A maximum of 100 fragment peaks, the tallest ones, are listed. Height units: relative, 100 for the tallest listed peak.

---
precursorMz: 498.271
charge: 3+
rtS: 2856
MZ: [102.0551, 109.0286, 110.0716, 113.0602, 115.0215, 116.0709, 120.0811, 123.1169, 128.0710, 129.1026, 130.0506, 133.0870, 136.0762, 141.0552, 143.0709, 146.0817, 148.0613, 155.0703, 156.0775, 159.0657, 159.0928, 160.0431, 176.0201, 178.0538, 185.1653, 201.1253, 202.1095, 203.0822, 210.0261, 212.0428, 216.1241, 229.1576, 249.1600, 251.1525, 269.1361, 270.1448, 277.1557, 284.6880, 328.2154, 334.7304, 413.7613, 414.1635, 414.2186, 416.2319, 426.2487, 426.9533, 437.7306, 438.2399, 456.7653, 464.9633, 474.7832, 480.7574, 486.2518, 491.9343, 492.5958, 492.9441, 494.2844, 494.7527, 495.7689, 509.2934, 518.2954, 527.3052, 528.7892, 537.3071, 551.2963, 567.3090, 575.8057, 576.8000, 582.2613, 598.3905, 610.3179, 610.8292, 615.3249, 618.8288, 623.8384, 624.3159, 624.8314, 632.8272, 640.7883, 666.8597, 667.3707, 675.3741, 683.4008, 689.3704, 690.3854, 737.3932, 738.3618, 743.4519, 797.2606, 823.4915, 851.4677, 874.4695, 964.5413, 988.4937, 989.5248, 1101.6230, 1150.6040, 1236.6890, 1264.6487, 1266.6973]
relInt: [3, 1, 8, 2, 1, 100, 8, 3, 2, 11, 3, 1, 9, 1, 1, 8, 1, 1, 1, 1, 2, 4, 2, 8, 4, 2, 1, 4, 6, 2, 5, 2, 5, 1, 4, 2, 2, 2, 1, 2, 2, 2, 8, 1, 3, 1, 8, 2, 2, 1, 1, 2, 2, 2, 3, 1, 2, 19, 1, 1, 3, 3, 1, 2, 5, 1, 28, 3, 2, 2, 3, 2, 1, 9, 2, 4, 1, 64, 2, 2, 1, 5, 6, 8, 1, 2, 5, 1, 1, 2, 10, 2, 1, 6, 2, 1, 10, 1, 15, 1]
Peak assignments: imm. H at 110.0716; y1 at 116.0709; imm. Y at 136.0762; y2 at 229.1576; a2 at 249.1600; int. LH at 251.1525; b2 at 277.1557; int. PSDN at 414.1635; b3 at 414.2186; b7^2 at 426.2487; p-17^3 at 492.5958; b4-18 at 509.2934; b9^2 at 518.2954; b4 at 527.3052; b10^2 at 575.8057; b11-17^2 at 624.3159; b11^2 at 632.8272; b5 at 683.4008; b12^2 at 689.3704; b10 at 1150.6040; b11 at 1264.6487
Candidate: YLHIRPAPSDNLP
Confidence: firm, 99%
Mods: none
Formula: C68H105N19O19
Share of listed intensity explained: 55%
Bond coverage: 9 of 12
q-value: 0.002
Order taken from the database: Y1-L2, P6-A7, P8-S9

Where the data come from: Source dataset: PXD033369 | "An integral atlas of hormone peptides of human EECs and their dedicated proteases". Source organism: Homo sapiens. Conditions of this sample: genotype: wild type. The samples were not digested with a protease. The experiment used Orbitrap Exploris 480 as its mass spectrometer.